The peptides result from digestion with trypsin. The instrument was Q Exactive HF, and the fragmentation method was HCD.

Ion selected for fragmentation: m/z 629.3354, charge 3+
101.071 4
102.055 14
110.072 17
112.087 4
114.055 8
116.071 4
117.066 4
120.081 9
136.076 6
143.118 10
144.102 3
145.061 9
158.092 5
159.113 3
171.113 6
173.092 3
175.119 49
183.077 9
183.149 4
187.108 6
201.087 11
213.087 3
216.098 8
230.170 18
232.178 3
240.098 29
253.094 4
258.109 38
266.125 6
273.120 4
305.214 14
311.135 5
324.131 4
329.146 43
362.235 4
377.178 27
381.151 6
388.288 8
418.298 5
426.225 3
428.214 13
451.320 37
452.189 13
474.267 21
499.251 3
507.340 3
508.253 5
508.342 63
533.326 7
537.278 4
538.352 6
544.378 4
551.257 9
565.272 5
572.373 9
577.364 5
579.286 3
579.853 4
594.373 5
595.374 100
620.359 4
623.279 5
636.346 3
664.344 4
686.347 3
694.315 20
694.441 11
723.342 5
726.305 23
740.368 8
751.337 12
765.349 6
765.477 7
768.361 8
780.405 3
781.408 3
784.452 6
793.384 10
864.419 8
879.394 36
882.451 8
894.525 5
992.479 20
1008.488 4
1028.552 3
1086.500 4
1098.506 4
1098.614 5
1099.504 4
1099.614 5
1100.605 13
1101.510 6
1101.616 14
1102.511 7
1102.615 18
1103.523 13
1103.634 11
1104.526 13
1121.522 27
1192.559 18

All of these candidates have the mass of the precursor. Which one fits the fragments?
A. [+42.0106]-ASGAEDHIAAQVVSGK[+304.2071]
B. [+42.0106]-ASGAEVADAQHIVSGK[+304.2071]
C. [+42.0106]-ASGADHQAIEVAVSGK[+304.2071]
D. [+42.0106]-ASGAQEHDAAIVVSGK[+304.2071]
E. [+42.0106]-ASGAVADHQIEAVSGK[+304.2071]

E; [+42.0106]-ASGAVADHQIEAVSGK[+304.2071].

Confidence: 99%
Peak labels: 101.071 is Imm-Q; 102.055 is Imm-E; 110.072 is Imm-H; 114.055 is b1; 117.066 is internal SG-CO; 143.118 is internal AV-CO; 145.061 is internal SG; 159.113 is internal VS-CO; 171.113 is internal AV; 173.092 is a2; 183.077 is b2-H2O; 187.108 is internal VS; 201.087 is b2; 216.098 is internal SGA; 240.098 is b3-H2O; 253.094 is internal DH; 258.109 is b3; 266.125 is internal HQ; 305.214 is intact tag; 311.135 is b4-H2O; 324.131 is internal ADH; 329.146 is b4; 381.151 is internal DHQ; 428.214 is b5; 451.320 is y1; 452.189 is internal ADHQ; 499.251 is b6; 508.253 is internal HQIE; 508.342 is y2; 577.364 is y3-H2O; 595.374 is y3; 694.441 is y4; 723.342 is a8; 751.337 is b8; 765.477 is y5; 879.394 is b9; 894.525 is y6; 992.479 is b10; 1121.522 is b11; 1192.559 is b12
Looks chimeric with: [+304.2071]-LDSFDSDR (2+, m/z 629.82): 175.119 is y1; 377.178 is y3; 533.326 is b2; 620.359 is b3; 726.305 is y6; 882.451 is b5